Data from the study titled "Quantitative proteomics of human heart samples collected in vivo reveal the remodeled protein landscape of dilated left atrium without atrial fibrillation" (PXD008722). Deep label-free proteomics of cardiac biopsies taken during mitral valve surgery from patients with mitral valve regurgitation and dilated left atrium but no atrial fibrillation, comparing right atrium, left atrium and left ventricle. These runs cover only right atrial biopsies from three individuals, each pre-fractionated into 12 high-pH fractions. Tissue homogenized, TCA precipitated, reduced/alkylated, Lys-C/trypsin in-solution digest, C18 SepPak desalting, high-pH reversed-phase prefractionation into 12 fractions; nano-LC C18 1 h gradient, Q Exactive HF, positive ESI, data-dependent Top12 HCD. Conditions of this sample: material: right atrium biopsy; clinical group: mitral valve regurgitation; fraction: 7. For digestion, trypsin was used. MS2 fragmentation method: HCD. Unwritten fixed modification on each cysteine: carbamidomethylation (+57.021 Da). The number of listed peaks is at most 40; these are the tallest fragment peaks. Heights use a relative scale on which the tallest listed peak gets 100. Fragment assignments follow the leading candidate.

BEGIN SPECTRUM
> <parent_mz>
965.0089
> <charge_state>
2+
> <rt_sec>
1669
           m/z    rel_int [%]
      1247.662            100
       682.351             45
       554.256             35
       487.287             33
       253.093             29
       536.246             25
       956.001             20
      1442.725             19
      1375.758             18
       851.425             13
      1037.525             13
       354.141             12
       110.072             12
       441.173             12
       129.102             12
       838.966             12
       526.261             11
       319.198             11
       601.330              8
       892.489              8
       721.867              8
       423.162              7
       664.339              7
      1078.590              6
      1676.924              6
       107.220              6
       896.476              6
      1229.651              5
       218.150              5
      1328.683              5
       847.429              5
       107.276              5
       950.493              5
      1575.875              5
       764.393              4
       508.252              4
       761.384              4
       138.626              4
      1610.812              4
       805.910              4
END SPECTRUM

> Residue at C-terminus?
K, that is, lysine.

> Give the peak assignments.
{"218.150": "y2", "319.198": "y3", "487.287": "y5", "601.330": "y6", "764.393": "y7", "851.425": "y8", "950.493": "y9", "1037.525": "y10", "1247.662": "y12", "1375.758": "y13", "1575.875": "y15", "1676.924": "y16", "838.966": "y16 2+", "896.476": "y17 2+", "253.093": "b2", "354.141": "b3", "441.173": "b4", "554.256": "b5", "682.351": "b6", "892.489": "b8", "1078.590": "b10", "1328.683": "b12", "1442.725": "b13", "721.867": "b13 2+", "1610.812": "b15", "805.910": "b15 2+", "129.102": "y1-H2O", "1229.651": "y12-H2O", "423.162": "b4-H2O", "536.246": "b5-H2O", "664.339": "b6-H2O", "847.429": "b16-H2O 2+", "526.261": "a5", "956.001": "parent-H2O 2+", "110.072": "Imm-H"}

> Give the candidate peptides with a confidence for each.
HDTSLKPISVSYNPATAK
Probability correct: 0.99

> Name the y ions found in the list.
y2, y3, y5, y6, y7, y8, y9, y10, y12, y13, y15, y16 and y17.

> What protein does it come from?
Carbonic anhydrase 1 (CA1, P00915), residues 41 to 58.

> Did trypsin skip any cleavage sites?
It has none.